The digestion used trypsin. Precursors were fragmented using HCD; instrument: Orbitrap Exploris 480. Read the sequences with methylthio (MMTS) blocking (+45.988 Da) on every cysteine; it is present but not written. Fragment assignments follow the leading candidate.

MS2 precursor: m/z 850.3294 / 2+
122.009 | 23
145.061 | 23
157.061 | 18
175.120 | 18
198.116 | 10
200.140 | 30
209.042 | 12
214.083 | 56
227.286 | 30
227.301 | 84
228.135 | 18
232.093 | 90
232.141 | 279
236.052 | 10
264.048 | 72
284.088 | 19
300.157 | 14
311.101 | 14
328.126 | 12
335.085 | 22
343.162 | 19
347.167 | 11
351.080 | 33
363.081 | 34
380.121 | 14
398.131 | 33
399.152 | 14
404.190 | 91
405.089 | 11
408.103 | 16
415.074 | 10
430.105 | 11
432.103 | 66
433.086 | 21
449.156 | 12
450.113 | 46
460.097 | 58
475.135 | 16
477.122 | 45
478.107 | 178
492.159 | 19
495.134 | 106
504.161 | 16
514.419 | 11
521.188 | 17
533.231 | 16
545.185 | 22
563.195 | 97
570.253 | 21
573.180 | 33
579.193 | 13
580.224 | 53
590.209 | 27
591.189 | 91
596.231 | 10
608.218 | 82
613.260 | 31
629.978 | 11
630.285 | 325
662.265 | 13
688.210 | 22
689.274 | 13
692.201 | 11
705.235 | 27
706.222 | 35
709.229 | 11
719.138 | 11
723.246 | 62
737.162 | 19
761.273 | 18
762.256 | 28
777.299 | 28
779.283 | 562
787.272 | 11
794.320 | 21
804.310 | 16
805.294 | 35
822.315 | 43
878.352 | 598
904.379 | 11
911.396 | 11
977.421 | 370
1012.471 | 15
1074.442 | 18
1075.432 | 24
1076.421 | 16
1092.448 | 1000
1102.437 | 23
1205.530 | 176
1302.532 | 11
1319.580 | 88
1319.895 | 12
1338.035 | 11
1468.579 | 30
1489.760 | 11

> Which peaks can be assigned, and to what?
175.120 (y1+); 232.141 (y2+); 347.167 (y3+); 404.190 (y4+); 533.231 (y5+); 630.285 (y6+); 779.283 (y7+); 878.352 (y8+); 977.421 (y9+); 1092.448 (y10+); 1205.530 (y11+); 1319.580 (y12+); 1468.579 (y13+); 145.061 (b2+); 232.093 (b3+); 495.134 (b5+); 608.218 (b6+); 723.246 (b7+); 822.315 (b8+); 613.260 (y6-NH3+); 761.273 (y7-H2O+); 762.256 (y7-NH3+); 1074.442 (y10-H2O+); 214.083 (b3-H2O+); 363.081 (b4-H2O+); 477.122 (b5-H2O+); 478.107 (b5-NH3+); 590.209 (b6-H2O+); 591.189 (b6-NH3+); 705.235 (b7-H2O+); 706.222 (b7-NH3+); 804.310 (b8-H2O+); 805.294 (b8-NH3+); 580.224 (a6+); 794.320 (a8+); 200.140 (internal NI-CO); 228.135 (internal NI); 236.052 (internal CN-CO); 264.048 (internal CN); 343.162 (internal NID); 351.080 (internal SCN); 399.152 (internal PEGD); 408.103 (internal GSCN); 492.159 (internal CNID)

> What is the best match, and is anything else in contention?
  SGSCNIDVVCPEGDGR (99%)

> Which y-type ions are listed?
y1, y2, y3, y4, y5, y6, y7, y8, y9, y10, y11, y12 and y13.